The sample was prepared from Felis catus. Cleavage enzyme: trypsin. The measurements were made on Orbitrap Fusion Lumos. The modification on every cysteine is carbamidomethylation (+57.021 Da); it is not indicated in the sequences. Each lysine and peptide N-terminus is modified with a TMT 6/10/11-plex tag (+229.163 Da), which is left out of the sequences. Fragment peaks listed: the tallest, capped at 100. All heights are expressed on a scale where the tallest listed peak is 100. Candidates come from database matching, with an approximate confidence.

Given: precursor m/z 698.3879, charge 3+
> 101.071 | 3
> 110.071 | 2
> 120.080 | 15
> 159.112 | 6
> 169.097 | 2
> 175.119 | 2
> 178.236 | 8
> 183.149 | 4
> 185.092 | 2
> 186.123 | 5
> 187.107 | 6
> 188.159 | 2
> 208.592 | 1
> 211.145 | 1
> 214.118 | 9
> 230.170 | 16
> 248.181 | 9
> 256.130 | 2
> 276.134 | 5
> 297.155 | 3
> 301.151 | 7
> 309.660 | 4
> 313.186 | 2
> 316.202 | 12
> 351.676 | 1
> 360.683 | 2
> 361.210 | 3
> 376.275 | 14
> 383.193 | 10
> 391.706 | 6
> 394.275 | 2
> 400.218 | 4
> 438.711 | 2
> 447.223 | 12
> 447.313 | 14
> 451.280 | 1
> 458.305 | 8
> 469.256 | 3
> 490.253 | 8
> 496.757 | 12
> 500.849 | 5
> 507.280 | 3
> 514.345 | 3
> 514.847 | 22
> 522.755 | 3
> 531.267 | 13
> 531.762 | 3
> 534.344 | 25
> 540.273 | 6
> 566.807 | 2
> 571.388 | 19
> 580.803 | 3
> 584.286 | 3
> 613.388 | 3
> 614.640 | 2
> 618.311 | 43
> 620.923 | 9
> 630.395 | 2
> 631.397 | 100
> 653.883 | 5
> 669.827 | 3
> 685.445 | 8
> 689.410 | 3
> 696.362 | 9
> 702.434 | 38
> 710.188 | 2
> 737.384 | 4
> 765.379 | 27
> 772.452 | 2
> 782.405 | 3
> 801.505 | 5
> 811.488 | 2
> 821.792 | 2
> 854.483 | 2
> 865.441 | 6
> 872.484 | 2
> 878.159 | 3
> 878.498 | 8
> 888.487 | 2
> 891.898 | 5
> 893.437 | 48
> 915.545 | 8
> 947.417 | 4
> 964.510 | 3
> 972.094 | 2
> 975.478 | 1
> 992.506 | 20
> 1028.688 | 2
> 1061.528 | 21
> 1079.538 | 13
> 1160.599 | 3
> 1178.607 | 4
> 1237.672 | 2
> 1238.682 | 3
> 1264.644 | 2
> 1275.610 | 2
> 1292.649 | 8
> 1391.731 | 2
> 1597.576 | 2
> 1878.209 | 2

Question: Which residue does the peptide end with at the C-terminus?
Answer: K = lysine.

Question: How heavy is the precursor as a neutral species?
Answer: Multiplying (m/z − 1.00728) by 3 gives a neutral mass of 2092.142 Da.

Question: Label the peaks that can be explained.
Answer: 376.275 y1; 447.313 y2; 534.344 y3; 631.397 y4; 316.202 y4++; 702.434 y5; 801.505 y6; 915.545 y7; 361.210 b1; 490.253 b2; 618.311 b3; 765.379 b4; 893.437 b5; 992.506 b6; 1079.538 b7; 1178.607 b8; 1292.649 b9; 613.388 y4-H2O; 975.478 b6-NH3; 1061.528 b7-H2O; 1160.599 b8-H2O; 737.384 a4; 865.441 a5; 964.510 a6; 159.112 VS-CO internal; 169.097 AP internal; 185.092 PS internal; 186.123 VN-CO internal; 187.107 VS internal; 214.118 VN internal; 256.130 APS internal; 276.134 QF internal; 301.151 SVN internal; 313.186 VNV internal; 400.218 VSVN internal; 101.071 imm. Q; 120.080 imm. F; 230.170 cleaved tag

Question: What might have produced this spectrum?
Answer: {"MEQFQVSVNVAPSAK": 0.99}

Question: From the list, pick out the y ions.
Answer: y1, y2, y3, y4, y5, y6 and y7.

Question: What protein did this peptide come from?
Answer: Inter-alpha-trypsin inhibitor heavy chain 4 (ITIH4, A0ABI7XZM6), residues 180 to 194.

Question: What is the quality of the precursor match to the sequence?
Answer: Calculated m/z 698.3870 implies an error of +1.2 ppm.